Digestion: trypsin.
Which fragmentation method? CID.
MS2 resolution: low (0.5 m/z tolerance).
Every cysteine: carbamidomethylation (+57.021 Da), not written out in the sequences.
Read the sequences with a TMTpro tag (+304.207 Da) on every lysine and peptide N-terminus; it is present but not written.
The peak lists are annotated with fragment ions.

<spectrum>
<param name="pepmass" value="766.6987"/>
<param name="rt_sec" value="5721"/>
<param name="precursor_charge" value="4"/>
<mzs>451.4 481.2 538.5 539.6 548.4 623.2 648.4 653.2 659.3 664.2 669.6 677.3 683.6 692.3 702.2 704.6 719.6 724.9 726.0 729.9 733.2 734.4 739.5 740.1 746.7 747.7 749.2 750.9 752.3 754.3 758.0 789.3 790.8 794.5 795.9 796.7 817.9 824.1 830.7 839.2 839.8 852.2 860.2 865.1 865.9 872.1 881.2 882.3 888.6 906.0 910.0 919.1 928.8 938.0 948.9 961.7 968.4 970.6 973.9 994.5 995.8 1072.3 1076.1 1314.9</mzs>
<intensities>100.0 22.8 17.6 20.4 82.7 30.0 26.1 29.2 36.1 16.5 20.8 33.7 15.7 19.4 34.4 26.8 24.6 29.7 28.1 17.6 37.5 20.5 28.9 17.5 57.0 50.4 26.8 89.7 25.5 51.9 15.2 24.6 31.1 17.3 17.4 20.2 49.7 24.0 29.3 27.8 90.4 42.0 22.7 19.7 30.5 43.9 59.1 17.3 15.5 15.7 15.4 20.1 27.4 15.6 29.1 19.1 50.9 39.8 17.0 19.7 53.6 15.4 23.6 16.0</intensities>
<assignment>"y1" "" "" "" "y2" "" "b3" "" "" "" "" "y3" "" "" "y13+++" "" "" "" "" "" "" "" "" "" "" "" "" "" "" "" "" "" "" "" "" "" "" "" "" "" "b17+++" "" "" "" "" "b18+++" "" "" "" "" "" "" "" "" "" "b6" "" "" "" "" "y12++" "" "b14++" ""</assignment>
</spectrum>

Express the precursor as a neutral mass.
3062.766 Da, obtained as 4 × (m/z − 1.00728).

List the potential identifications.
DLDVITIPSKDVVM(ox)VHEPK
Assignment confidence: 99%
Not ruled out: nothing close

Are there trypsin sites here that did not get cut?
The count is 1, after K10.